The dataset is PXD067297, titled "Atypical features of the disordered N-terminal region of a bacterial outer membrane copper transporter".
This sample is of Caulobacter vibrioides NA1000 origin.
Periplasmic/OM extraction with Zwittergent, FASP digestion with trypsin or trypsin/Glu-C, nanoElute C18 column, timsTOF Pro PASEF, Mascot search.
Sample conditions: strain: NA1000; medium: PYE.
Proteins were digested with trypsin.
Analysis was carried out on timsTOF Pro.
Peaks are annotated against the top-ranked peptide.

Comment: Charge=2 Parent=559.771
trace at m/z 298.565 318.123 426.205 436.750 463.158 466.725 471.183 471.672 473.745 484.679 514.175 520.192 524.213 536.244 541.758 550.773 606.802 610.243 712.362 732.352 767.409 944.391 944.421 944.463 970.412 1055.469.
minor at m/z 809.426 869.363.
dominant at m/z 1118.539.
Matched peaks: 463.158 = b4; 550.773 = p-H2O 2+; 732.352 = b6; 767.409 = y6-NH3; 944.421 = b8; 1118.539 = p
Peptide candidates:
1. SC[+57.0215]SQLRPDR, 0.90
Formula: C43H75N17O16S
Calculated monoisotopic mass: 1117.5298 Da
Share of listed intensity explained: 73%
Bonds covered: 3 of 8
Protein match: Very-long-chain acyl-CoA synthetase (CCNA_02384, A0A0H3CAI6)
Residues: 176-184
Protein's organism: Caulobacter vibrioides
Measured neutral mass: 1117.527 Da
Order taken from the database: S1-Q4, L5-R6, P7-D8